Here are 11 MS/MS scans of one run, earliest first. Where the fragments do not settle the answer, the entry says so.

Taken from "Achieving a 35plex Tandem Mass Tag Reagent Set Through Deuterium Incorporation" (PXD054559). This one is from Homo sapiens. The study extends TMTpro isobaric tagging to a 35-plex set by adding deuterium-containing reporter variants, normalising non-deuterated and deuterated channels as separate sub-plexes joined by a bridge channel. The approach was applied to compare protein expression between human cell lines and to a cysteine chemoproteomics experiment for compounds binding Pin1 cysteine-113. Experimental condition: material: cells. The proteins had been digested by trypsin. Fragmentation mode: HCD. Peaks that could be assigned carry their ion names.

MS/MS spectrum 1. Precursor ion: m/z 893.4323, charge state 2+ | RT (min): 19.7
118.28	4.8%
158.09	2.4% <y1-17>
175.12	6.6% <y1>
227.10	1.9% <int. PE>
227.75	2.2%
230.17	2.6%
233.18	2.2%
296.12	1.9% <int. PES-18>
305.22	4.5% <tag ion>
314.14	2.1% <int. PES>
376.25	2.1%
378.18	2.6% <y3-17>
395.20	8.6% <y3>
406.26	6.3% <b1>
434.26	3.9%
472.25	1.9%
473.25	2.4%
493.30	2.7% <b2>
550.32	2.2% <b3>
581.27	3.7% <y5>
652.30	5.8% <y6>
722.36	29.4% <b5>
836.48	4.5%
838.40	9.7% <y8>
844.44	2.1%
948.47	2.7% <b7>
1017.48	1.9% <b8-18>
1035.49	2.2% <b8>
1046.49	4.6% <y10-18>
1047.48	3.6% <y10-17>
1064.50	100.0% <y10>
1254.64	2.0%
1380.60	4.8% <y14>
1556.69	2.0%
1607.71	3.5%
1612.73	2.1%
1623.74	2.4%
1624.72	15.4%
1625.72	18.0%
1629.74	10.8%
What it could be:
- [TMTpro]-TSGGDPESVAGEYGR [99%]
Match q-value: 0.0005
Order taken from the database: G4-D5, P6-E7, G11-E12, Y13-G14

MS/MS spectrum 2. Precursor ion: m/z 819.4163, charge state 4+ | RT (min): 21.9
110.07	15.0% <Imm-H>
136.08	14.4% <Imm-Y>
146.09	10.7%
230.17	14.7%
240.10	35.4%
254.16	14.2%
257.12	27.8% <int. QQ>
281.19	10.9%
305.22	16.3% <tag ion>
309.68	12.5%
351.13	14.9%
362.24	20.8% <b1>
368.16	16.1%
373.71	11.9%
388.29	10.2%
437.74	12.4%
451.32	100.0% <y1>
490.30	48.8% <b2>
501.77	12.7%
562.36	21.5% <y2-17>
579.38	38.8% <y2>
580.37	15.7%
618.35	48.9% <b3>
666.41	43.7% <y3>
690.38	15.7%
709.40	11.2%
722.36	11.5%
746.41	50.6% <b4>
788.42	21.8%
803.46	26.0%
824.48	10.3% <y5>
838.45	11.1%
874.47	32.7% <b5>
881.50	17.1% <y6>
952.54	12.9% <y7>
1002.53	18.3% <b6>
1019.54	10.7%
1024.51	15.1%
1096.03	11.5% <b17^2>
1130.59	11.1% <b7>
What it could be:
- [TMTpro]-GQQQQQQQQGAVGHGYYMAGGTSQK[TMTpro] at M+1 [99%]
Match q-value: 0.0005
Order taken from the database: Q8-Y17, G21-T22

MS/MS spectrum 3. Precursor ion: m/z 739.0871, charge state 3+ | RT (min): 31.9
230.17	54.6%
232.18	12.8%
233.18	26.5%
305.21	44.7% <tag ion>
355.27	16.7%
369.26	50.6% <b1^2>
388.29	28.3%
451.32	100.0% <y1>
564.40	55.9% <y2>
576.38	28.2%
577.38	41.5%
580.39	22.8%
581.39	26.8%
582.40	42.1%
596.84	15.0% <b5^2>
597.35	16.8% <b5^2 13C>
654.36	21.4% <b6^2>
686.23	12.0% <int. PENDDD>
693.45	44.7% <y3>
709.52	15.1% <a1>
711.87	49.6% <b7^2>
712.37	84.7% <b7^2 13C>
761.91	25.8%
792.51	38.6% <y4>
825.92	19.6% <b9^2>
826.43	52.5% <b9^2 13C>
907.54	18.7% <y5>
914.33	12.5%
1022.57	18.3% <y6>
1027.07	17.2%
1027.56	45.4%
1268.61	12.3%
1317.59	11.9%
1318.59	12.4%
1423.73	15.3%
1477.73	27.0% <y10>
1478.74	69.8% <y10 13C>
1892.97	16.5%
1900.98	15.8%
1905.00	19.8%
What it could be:
- [TMTpro]-K[TMTpro]PENDDDVEIK[TMTpro] at M+1 [99%]
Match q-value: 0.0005
Order taken from the database: P2-D5

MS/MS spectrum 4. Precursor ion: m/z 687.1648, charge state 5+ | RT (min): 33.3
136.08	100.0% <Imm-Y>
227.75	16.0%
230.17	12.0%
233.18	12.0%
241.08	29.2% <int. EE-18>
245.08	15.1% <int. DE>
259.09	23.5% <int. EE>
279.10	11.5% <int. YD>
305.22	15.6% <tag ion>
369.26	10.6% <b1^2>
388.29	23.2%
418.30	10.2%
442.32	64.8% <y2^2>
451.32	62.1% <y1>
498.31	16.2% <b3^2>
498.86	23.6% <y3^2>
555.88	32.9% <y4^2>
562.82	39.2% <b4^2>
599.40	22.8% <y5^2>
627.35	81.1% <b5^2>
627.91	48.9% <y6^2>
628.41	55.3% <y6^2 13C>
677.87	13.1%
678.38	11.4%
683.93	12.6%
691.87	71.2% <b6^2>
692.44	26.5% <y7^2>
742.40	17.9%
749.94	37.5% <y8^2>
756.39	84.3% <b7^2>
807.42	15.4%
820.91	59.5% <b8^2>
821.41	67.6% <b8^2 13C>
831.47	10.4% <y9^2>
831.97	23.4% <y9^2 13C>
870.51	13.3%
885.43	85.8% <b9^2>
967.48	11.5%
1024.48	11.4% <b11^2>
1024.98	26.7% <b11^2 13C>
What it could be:
- [TMTpro]-K[TMTpro]EEEEEEEEYDEGSNLK[TMTpro]K[TMTpro] at M+1 [99%]
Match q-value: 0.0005
Order taken from the database: none

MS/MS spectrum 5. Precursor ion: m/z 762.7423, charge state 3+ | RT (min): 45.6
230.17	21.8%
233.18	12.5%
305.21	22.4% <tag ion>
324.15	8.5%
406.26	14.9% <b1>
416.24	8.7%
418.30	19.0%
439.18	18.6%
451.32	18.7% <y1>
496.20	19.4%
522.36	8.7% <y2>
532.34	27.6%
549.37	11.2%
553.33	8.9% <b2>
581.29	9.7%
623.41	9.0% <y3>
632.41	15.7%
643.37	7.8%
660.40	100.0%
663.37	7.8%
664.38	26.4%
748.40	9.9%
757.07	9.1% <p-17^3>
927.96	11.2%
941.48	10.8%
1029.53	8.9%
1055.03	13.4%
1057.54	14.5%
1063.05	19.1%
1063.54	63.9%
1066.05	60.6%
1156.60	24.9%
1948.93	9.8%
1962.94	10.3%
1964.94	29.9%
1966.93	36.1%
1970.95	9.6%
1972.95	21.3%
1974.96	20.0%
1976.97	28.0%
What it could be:
- [TMTpro]-TFTTQETITNAETAK[TMTpro] plus a sodium ion in place of a proton (+21.982 Da), site not determined [40%]

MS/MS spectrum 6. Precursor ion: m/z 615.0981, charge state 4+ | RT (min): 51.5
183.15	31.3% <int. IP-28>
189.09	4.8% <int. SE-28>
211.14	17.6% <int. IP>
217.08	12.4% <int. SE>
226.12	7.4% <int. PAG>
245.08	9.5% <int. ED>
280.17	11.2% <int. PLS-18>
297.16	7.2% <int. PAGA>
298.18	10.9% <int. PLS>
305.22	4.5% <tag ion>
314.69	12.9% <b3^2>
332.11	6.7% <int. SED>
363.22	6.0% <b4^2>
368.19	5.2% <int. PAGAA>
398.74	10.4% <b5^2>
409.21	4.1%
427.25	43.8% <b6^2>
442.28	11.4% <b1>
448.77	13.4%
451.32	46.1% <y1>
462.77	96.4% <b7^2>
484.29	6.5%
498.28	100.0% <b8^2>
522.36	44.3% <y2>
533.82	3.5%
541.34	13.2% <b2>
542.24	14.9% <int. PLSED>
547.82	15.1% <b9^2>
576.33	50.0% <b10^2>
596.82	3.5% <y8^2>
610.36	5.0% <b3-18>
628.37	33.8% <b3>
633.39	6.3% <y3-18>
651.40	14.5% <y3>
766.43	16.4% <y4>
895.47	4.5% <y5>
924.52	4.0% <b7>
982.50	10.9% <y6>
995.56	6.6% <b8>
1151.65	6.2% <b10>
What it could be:
- [TMTpro]-HVSPAGAAVGIPLSEDEAK[TMTpro] at M+1 [99%]
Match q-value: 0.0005
Order taken from the database: P12-L13

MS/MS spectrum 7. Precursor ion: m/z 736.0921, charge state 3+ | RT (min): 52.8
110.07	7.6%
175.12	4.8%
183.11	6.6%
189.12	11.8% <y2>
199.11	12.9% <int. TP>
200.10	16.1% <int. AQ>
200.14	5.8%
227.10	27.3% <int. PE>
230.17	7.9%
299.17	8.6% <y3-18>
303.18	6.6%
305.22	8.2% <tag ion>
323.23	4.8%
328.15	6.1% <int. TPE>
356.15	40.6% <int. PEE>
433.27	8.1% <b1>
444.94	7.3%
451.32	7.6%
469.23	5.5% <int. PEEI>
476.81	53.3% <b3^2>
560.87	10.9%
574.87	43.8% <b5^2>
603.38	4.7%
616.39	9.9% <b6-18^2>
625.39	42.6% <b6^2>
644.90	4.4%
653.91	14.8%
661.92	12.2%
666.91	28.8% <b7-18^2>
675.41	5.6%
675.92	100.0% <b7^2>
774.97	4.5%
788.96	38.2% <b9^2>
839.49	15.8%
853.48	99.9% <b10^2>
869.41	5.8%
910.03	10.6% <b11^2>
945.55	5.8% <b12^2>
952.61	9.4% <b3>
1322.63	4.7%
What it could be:
- [TMTpro]-QSK[TMTpro]PVTTPEEIAQVA [99%]
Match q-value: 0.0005
Order taken from the database: S2-K3, P4-V5, P8-E9, V14-A15

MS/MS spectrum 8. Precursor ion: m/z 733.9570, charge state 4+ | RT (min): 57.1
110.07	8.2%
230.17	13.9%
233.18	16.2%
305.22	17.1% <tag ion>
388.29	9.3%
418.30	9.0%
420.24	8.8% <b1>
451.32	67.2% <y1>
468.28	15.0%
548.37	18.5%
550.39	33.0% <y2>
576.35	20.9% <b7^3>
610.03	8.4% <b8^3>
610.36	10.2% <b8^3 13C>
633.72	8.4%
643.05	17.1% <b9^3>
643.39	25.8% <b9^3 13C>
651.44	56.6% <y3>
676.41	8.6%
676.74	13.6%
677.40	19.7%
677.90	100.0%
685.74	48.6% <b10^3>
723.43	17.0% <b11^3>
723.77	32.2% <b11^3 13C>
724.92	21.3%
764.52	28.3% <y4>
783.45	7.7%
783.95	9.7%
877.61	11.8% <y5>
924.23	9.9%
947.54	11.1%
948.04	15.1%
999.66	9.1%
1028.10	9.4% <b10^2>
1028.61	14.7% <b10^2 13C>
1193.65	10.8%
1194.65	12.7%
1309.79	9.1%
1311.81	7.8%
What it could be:
- [TMTpro]-DK[TMTpro]TEK[TMTpro]PDTVQLLTVK[TMTpro] at M+1 [99%]
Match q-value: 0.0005
Order taken from the database: K2-D7

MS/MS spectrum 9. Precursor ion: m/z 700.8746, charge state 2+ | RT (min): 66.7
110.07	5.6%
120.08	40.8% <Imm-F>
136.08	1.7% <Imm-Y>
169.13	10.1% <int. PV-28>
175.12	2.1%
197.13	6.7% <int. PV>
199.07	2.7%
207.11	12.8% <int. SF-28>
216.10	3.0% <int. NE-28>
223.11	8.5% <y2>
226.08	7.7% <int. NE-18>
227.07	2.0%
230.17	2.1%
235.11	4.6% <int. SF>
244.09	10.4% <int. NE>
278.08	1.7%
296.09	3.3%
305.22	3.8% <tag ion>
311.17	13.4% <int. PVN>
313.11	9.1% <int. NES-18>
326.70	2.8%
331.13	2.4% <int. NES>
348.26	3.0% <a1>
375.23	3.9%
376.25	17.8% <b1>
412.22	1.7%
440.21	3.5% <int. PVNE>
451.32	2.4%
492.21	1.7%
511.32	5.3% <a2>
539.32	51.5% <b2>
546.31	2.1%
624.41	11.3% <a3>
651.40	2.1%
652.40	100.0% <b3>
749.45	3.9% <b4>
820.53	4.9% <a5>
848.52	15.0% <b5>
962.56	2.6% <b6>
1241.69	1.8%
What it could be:
- [TMTpro]-AYLPVNESFG [99%]
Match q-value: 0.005
Order taken from the database: E7-S8, F9-G10

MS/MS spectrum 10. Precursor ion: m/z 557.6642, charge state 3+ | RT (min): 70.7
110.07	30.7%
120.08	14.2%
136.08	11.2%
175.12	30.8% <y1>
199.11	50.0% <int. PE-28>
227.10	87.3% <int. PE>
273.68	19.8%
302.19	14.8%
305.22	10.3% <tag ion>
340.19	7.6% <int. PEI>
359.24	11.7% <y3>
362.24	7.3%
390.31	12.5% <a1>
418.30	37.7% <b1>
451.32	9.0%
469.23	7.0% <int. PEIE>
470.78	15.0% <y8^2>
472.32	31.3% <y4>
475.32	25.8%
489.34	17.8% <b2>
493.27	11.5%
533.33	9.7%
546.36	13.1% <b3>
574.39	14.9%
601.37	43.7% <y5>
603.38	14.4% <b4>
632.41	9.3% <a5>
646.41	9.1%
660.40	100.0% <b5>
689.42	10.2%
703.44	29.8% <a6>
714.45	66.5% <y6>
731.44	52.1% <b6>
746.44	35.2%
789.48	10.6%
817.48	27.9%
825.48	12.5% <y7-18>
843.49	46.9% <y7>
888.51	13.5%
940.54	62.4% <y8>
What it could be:
- [TMTpro]-IAGGGAPEIELALR [99%]
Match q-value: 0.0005
Order taken from the database: A12-L13

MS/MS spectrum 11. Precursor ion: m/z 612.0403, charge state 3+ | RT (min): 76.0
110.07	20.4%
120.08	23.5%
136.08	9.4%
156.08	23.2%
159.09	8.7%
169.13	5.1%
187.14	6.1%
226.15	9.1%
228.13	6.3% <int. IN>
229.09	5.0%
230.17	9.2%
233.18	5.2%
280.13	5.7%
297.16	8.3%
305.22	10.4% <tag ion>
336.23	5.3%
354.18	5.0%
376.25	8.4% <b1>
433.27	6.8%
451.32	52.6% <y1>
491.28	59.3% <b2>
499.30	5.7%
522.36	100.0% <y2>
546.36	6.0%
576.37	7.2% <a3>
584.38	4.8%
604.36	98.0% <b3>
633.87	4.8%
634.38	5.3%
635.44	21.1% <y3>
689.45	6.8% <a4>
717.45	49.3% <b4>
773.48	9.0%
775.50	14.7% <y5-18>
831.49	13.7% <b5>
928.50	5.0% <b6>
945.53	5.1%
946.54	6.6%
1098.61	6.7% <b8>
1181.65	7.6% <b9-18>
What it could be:
- [TMTpro]-ADLINN[Ammonia-loss]LGTIAK[TMTpro] [35%]